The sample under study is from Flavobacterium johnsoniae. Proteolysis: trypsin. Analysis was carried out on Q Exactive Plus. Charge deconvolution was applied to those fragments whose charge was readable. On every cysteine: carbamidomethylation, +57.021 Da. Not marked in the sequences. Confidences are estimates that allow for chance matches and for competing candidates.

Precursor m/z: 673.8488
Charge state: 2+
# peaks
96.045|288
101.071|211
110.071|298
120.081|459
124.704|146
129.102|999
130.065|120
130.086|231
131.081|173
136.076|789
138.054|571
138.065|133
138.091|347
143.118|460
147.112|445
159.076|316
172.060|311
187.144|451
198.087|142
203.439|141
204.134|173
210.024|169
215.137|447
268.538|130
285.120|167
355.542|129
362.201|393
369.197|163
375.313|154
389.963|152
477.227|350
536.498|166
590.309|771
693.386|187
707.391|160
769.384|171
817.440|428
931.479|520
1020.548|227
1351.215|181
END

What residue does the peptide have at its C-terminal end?
Lysine (K)

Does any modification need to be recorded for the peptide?
No, none to report.

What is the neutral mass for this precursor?
1345.683 Da, found by subtracting 1.00728 from the m/z and multiplying the difference by 2.

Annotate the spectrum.
y1 = 147.112 | y3 = 362.201 | y4 = 477.227 | y5 = 590.309 | y7 = 817.440 | y8 = 931.479 | b2 = 159.076 | y1-18 = 129.102 | y1-17 = 130.086 | b3-18 = 198.087 | b4-18 = 285.120 | a2 = 131.081

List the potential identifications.
ASGSLNNILDTNK
Confidence: 0.99

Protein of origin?
Phospholipid/cholesterol/gamma-HCH transport system substrate-binding protein (SAMN05444388_10254, A0A1M5IDS1), residues 192 to 204 (other genes whose proteins hold it: 1).

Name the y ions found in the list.
y1, y3, y4, y5, y7 and y8.